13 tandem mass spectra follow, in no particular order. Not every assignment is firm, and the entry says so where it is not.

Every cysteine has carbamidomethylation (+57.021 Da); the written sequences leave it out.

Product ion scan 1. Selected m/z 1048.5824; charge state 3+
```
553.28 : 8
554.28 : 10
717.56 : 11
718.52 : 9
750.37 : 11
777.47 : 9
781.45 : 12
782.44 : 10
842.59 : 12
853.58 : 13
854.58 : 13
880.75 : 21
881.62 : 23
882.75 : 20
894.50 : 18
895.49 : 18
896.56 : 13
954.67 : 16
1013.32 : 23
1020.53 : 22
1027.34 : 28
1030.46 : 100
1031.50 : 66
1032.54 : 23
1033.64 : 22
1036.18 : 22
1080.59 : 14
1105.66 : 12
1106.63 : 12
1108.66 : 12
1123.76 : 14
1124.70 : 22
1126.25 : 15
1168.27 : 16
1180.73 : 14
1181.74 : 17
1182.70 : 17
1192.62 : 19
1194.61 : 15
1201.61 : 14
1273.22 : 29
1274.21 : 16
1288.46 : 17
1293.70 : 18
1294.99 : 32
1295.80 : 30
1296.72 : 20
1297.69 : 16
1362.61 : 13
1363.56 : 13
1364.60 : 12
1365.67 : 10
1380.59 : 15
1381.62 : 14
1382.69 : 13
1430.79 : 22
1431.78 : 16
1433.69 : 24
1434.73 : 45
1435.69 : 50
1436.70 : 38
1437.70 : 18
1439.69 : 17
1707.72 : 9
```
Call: VVTLKPTVLEHTVTSLNEGEQYLFRIR selected as M+1 - speculative, 30%
What each peak is:
* 1080.59 = b10
* 1106.63 = y8-H2O
* 1124.70 = y8
* 1181.74 = y9

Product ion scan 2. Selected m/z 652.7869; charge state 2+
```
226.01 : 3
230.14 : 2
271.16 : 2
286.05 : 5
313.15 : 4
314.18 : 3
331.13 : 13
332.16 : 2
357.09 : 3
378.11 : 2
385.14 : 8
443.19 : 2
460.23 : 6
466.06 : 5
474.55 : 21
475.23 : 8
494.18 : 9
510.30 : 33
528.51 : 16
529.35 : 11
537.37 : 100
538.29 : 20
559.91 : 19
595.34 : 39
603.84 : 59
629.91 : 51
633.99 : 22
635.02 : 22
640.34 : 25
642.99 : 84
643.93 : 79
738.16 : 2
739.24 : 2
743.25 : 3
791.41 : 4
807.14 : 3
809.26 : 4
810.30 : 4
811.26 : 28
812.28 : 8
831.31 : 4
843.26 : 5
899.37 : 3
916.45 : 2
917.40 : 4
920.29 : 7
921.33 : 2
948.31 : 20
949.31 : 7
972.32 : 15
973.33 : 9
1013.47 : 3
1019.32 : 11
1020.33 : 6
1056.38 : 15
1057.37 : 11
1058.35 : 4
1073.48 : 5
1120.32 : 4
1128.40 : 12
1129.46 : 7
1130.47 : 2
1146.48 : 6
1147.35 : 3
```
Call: DAVAHCHEAER[+10.0083] - firm, 99%
What each peak is:
* 286.05 = b3
* 357.09 = b4
* 385.14 = y3
* 474.55 = y7^2
* 494.18 = b5
* 510.30 = y8^2
* 559.91 = y9^2
* 595.34 = y10^2
* 791.41 = b7
* 811.26 = y6
* 812.28 = y6 M+1
* 920.29 = b8
* 921.33 = b8 M+1
* 948.31 = y7
* 949.31 = y7 M+1
* 1019.32 = y8
* 1020.33 = y8 M+1
* 1120.32 = b10

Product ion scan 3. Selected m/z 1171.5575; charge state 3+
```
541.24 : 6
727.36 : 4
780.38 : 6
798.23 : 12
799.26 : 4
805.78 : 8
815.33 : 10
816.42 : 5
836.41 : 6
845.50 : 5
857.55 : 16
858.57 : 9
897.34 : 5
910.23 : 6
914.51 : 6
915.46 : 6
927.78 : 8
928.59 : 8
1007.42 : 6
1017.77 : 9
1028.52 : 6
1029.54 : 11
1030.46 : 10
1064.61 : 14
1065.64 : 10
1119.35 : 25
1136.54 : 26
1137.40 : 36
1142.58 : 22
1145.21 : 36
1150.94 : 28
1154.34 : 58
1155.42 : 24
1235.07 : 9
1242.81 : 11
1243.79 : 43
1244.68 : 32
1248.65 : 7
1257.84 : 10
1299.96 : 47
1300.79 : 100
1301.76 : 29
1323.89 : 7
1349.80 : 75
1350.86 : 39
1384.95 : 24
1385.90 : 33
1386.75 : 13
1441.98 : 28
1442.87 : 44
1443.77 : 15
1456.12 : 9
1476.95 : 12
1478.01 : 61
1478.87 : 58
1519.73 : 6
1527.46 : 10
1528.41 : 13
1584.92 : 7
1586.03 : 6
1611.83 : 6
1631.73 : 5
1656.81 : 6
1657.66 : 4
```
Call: AEGSDVANAVLDGADCIMLSGETAK[+8.0142]GDYPLEAVR[+10.0083] - good, 90%
What each peak is:
* 541.24 = b6-H2O
* 727.36 = b8-NH3
* 815.33 = b9
* 816.42 = b9 M+1
* 857.55 = y7
* 858.57 = y7 M+1
* 897.34 = b10-NH3
* 914.51 = b10
* 927.78 = y17^2
* 1029.54 = y9
* 1064.61 = y19^2
* 1142.58 = b12
* 1242.81 = b25^2
* 1243.79 = y23^2
* 1299.96 = y24^2
* 1349.80 = y25^2
* 1478.01 = y28^2
* 1527.46 = y29^2
* 1584.92 = y30^2
* 1656.81 = y32^2

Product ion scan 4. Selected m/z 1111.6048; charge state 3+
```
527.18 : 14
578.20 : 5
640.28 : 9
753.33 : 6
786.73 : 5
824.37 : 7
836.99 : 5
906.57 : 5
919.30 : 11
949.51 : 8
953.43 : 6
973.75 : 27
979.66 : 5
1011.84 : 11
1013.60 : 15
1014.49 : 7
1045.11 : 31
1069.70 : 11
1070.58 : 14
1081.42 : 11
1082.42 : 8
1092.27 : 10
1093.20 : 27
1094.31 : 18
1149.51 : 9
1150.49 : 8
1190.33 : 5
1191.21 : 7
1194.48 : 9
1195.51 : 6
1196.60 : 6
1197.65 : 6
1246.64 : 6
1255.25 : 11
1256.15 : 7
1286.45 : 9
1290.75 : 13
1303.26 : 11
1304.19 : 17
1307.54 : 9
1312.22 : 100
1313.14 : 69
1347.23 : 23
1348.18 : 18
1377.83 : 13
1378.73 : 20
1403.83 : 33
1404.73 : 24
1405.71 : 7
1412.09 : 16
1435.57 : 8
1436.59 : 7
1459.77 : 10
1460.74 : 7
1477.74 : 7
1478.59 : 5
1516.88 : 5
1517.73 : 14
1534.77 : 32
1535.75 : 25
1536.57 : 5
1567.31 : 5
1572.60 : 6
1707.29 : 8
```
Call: SIVDYK[+4.0251]PNLDLLEQQHQLIQEALIFDNK[+4.0251] - firm, 99%
What each peak is:
* 527.18 = y4
* 578.20 = b5
* 640.28 = y5
* 753.33 = y6
* 824.37 = y7
* 919.30 = y23^3
* 949.51 = b16^2
* 953.43 = y8
* 973.75 = y24^3
* 979.66 = y16^2
* 1013.60 = b17^2
* 1045.11 = y26^3
* 1081.42 = y9
* 1082.42 = y9 M+1
* 1149.51 = b10
* 1194.48 = y10
* 1195.51 = y10 M+1
* 1290.75 = b22^2 or y11-NH3
* 1303.26 = y22-H2O^2
* 1307.54 = y11
* 1312.22 = y22^2
* 1347.23 = b23^2
* 1378.73 = y23^2
* 1403.83 = b24^2
* 1459.77 = y24^2
* 1517.73 = y25^2
* 1534.77 = b26^2

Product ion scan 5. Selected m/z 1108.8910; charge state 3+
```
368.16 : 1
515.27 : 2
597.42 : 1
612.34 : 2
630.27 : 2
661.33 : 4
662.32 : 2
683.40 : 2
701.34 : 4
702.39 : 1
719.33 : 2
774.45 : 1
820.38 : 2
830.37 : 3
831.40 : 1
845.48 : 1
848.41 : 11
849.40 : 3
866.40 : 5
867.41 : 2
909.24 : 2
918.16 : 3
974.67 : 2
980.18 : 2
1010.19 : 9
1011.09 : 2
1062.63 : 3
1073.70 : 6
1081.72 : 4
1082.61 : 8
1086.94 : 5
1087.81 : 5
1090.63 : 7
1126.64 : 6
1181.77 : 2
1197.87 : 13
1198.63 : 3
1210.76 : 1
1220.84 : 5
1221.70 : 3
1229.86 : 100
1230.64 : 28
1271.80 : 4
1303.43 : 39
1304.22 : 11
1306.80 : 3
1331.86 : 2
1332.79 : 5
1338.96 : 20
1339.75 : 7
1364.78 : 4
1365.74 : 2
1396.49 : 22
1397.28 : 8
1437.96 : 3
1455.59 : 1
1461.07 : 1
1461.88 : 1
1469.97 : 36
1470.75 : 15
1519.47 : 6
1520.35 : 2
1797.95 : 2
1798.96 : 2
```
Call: GAGTVFDAFPDQ[+0.9840]VAIQLNDTHPALAIPELM[+15.9949]R - fair, 75%; else GAGTVFDAFPDQVAIQLN[+0.9840]DTHPALAIPELM[+15.9949]R - speculative, 5%; else GAGTVFDAFPDQVAIQ[+0.9840]LNDTHPALAIPELM[+15.9949]R - speculative, 5%
The doubt is over which residue is modified.
What each peak is under the best match:
* 661.33 = y5
* 662.32 = y5 M+1
* 701.34 = b8-H2O
* 702.39 = b8-H2O M+1
* 719.33 = b8
* 848.41 = b9-H2O
* 849.40 = b9-H2O M+1
* 918.16 = y16^2
* 1010.19 = y18^2
* 1126.64 = y10
* 1181.77 = y21^2
* 1229.86 = y22^2
* 1303.43 = y23^2
* 1306.80 = b13
* 1332.79 = b26^2
* 1338.96 = y24^2
* 1364.78 = y12
* 1365.74 = y12 M+1
* 1396.49 = y25^2
* 1469.97 = y26^2

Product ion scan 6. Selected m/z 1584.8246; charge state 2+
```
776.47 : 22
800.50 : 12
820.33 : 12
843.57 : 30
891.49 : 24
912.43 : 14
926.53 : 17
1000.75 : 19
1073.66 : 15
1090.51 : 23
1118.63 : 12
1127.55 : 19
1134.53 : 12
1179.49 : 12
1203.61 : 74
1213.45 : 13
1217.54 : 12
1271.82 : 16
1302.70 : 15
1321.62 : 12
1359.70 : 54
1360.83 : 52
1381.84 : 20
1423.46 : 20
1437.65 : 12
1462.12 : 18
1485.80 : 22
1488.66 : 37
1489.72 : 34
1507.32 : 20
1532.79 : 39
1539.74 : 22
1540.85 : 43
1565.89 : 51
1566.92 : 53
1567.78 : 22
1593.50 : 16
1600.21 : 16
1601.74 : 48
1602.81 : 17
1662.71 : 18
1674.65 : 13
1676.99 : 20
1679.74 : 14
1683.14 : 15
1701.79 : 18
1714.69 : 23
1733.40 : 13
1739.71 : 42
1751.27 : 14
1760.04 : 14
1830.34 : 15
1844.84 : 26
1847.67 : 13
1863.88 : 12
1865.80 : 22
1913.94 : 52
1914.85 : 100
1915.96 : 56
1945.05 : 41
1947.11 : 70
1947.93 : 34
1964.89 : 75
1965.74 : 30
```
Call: ELGSVDEILGPLTEILEGVLQADQQLMEK selected as M+1 - good, 90%
What each peak is:
* 776.47 = y6
* 843.57 = b8
* 891.49 = y7
* 1090.51 = y9
* 1203.61 = y10
* 1302.70 = y11
* 1359.70 = y12
* 1360.83 = y12 M+1
* 1488.66 = y13
* 1489.72 = y13 M+1
* 1601.74 = y14
* 1602.81 = y14 M+1
* 1679.74 = b16
* 1714.69 = y15
* 1865.80 = b18
* 1945.05 = y17
* 1947.11 = b19-H2O
* 1947.93 = b19-H2O M+1
* 1964.89 = b19
* 1965.74 = b19 M+1

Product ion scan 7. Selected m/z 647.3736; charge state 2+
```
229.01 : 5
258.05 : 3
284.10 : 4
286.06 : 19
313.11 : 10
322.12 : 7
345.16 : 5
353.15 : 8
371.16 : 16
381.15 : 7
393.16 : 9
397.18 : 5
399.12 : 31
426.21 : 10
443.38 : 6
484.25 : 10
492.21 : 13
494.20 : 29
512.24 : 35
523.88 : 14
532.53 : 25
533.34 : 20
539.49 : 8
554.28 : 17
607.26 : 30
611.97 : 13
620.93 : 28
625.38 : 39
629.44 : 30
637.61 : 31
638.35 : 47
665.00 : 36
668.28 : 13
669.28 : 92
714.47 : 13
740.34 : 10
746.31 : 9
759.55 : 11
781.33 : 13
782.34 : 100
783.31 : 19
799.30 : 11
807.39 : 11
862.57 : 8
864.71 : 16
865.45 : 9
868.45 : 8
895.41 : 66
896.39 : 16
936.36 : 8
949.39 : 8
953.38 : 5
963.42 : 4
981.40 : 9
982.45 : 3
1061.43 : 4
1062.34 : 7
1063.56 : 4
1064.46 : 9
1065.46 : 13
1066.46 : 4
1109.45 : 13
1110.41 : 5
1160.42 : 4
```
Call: IDGLLIDQIQR[+10.0083] - firm, 99%
What each peak is:
* 229.01 = b2
* 258.05 = a3
* 286.06 = b3
* 313.11 = y2
* 371.16 = a4
* 381.15 = b4-H2O
* 399.12 = b4
* 426.21 = y3
* 484.25 = a5
* 494.20 = b5-H2O
* 512.24 = b5
* 554.28 = y4
* 607.26 = b6-H2O
* 625.38 = b6
* 638.35 = prec-H2O^2
* 669.28 = y5
* 740.34 = b7
* 782.34 = y6
* 783.31 = y6 M+1
* 868.45 = b8
* 895.41 = y7
* 896.39 = y7 M+1
* 963.42 = b9-H2O
* 981.40 = b9
* 982.45 = b9 M+1
* 1065.46 = y9
* 1066.46 = y9 M+1
* 1109.45 = b10
* 1110.41 = b10 M+1

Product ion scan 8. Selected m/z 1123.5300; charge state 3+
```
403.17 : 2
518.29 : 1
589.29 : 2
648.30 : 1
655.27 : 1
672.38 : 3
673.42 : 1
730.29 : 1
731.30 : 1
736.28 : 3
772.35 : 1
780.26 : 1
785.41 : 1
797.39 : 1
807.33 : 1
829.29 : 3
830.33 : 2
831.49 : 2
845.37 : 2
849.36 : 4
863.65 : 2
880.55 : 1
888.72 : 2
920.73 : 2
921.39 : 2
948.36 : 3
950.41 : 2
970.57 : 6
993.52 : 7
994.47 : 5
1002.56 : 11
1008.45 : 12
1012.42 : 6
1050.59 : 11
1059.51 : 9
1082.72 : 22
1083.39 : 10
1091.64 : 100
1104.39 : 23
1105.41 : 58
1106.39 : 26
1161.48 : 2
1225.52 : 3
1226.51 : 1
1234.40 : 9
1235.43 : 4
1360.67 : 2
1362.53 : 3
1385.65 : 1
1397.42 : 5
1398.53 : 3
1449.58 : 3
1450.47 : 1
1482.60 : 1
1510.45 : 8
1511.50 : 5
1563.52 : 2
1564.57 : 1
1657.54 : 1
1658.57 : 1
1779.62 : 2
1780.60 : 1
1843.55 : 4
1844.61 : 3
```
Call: none found

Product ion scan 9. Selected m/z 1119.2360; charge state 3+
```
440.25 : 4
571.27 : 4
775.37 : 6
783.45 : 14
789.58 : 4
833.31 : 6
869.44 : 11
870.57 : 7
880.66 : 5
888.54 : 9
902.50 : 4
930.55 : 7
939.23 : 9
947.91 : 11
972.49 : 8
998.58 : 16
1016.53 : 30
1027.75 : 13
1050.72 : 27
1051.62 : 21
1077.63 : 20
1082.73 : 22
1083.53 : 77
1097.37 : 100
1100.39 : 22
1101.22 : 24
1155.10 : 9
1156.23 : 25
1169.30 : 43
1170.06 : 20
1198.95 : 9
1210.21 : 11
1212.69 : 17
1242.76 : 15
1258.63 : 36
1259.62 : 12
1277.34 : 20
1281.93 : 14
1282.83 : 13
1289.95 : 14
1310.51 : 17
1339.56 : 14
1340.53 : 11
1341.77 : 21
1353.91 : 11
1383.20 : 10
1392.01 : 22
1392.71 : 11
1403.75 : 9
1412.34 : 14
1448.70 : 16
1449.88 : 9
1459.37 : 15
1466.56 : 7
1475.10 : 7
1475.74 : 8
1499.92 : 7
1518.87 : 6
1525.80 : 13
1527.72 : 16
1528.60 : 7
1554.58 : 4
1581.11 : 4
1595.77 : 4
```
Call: VVYSVYSAVYAVAHALHSLLGCDKSTCTKR - speculative, 20%; else VTAADAFLDLIRNMFPPNLVEACFK[+100.0160]QFK - speculative, 10%
More than one peptide fits the precursor and some of the fragments.
What each peak is under the best match:
* 869.44 = b8
* 870.57 = b8 M+1
* 880.66 = y7
* 888.54 = y15^2
* 1016.53 = b19^2
* 1077.63 = y19^2
* 1101.22 = b21^2
* 1212.69 = y10
* 1525.80 = y13
* 1527.72 = b28^2

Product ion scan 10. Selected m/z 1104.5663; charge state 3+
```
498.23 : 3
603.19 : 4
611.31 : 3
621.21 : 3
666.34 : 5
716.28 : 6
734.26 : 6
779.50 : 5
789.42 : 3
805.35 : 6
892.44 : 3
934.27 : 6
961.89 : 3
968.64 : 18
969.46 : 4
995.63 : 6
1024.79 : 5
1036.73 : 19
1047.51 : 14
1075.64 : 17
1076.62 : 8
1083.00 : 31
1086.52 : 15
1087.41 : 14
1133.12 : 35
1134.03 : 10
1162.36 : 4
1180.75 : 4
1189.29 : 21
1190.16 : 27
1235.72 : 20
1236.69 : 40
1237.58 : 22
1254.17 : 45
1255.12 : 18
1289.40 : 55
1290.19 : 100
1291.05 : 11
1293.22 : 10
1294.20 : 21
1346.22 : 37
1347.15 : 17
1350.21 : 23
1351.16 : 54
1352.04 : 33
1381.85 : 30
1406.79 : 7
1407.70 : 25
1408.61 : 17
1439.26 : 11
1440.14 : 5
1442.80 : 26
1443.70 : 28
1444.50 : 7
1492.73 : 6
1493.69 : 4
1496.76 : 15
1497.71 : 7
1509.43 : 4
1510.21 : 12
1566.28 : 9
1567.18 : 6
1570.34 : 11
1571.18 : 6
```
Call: TAFDDAIAELDTLNEDSYK[+4.0251]DSTLIMQLLR[+6.0201] - good, 90%
What each peak is:
* 603.19 = b6-H2O
* 621.21 = b6
* 666.34 = y5
* 716.28 = b7-H2O
* 734.26 = b7
* 779.50 = y6
* 789.42 = y13^2
* 805.35 = b8
* 892.44 = y7
* 934.27 = b9
* 968.64 = y16^2
* 1047.51 = b10
* 1075.64 = y18^2
* 1133.12 = y19^2
* 1162.36 = b11
* 1180.75 = y20-H2O^2
* 1254.17 = y21^2
* 1289.40 = y22^2
* 1346.22 = y23^2
* 1381.85 = y24^2
* 1439.26 = y25^2
* 1496.76 = y26^2
* 1510.21 = b27^2
* 1566.28 = b28^2
* 1570.34 = y27^2

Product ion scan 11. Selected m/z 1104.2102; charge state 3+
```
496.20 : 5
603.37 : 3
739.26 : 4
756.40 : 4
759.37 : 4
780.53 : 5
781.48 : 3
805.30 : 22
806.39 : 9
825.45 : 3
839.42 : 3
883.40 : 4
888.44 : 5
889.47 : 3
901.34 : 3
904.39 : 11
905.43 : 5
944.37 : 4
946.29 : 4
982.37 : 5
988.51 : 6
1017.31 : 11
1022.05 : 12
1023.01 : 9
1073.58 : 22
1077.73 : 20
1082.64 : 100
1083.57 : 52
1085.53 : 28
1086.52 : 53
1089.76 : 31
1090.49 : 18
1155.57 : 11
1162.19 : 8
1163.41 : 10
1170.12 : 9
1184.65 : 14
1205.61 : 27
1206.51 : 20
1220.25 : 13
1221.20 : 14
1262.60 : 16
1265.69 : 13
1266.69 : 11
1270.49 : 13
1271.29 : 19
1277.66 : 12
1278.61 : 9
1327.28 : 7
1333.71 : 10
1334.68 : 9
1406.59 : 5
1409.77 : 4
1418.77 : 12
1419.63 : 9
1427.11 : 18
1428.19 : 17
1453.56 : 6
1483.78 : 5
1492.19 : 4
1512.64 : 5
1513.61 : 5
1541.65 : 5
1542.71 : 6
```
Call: no peptide assigned

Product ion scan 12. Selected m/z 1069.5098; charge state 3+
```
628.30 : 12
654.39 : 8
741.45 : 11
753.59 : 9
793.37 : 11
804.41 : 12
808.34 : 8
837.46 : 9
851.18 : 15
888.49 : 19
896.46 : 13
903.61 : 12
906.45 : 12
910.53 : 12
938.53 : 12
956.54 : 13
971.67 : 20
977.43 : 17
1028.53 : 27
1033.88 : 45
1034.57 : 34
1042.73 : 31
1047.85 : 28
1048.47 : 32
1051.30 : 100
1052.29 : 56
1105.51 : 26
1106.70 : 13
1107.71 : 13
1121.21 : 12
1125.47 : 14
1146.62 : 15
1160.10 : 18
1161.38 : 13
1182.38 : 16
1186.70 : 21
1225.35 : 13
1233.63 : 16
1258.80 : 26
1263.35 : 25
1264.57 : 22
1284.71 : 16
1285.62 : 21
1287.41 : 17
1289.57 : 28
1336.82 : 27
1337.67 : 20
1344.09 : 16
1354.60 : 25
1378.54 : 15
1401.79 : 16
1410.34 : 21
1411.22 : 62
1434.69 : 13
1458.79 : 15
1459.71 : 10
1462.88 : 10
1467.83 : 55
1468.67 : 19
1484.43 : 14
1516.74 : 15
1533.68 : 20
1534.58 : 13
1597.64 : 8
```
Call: MVGYVSAGTVEYLYSQDGSFYFLELNPR selected as M+1 - tentative, 60%; else MVGYVSAGTVEYLYSQ[+0.9840]DGSFYFLELNPR - speculative, 10%
The extra dalton could be deamidation or an isotope peak.
What each peak is under the best match:
* 628.30 = y5
* 741.45 = y6
* 793.37 = y13^2
* 888.49 = y7
* 1034.57 = y8-NH3
* 1051.30 = y8
* 1052.29 = y8 M+1
* 1121.21 = y18^2
* 1285.62 = y10
* 1289.57 = b23^2
* 1378.54 = y24^2
* 1401.79 = b25-H2O^2
* 1458.79 = b26-H2O^2
* 1467.83 = b26^2
* 1533.68 = b14
* 1534.58 = b14 M+1

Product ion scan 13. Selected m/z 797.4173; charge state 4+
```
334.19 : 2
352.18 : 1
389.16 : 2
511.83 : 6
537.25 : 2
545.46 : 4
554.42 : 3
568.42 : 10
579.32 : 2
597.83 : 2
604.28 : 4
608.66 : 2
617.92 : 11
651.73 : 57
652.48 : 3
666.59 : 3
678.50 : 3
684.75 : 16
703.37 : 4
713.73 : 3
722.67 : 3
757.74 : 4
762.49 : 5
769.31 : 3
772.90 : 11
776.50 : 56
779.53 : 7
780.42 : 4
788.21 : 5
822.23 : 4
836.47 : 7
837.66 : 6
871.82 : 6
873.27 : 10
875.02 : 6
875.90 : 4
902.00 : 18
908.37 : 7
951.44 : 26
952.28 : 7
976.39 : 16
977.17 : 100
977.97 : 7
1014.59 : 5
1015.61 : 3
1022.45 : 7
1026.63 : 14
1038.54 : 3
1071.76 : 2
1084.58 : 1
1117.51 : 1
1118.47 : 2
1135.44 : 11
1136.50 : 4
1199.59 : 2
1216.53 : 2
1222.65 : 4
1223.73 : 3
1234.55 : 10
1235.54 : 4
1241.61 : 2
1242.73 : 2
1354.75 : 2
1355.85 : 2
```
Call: YASICQQNGIVPIVEPEILPDGDHDLK[+4.0251]R[+6.0201] - good, 90%
What each peak is:
* 568.42 = b10^2
* 617.92 = b11^2
* 651.73 = y17^3
* 678.50 = y5
* 684.75 = y18^3
* 776.50 = y6-NH3
* 977.17 = y17^2
* 1022.45 = b9
* 1026.63 = y18^2
* 1135.44 = b10
* 1136.50 = b10 M+1
* 1234.55 = b11
* 1235.54 = b11 M+1

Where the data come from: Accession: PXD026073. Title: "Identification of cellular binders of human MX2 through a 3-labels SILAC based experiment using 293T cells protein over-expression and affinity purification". Taxon: Homo sapiens. Digestion of the proteins employed trypsin. The instrument in this experiment was LTQ Orbitrap Velos. Fragment m/z values are accurate only to about 0.5.